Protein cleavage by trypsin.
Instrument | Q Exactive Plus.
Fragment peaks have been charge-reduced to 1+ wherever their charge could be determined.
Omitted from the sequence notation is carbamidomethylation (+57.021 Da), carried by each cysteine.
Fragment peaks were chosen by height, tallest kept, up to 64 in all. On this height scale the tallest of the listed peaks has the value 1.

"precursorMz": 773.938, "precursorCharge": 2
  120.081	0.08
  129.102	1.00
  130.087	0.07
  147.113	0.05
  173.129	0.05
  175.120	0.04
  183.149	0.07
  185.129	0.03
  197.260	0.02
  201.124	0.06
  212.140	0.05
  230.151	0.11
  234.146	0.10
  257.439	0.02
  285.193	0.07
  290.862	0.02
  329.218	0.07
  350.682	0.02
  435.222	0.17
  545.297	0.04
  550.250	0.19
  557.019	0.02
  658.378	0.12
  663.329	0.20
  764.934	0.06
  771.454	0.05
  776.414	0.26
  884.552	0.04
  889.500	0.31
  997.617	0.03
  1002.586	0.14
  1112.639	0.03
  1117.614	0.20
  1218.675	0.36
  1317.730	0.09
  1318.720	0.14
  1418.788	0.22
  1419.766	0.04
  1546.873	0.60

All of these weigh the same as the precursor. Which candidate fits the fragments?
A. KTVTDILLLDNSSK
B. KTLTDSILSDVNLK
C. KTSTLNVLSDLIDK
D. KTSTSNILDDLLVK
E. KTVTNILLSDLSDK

Option A: KTVTDILLLDNSSK. Ion matches (b and y): 20 for A, 4 for B, 4 for C, 4 for D and 7 for E.

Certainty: high
Peaks accounted for: 129.102 [y1-H2O], 1546.873 [prec], 1218.675 [y11], 889.500 [y8], 776.414 [y7], 1418.788 [y13], 1117.614 [y10], 663.329 [y6], 550.250 [y5], 435.222 [y4], 1002.586 [y9], 658.378 [b6], 230.151 [b2], 234.146 [y2], 1317.730 [y12], 329.218 [b3], 130.087 [y1-NH3], 764.934 [prec-H2O²⁺], 201.124 [int TV], 147.113 [y1], 771.454 [b7], 173.129 [int TV-CO], 212.140 [b2-H2O], 884.552 [b8], 545.297 [b5], 997.617 [b9], 1112.639 [b10]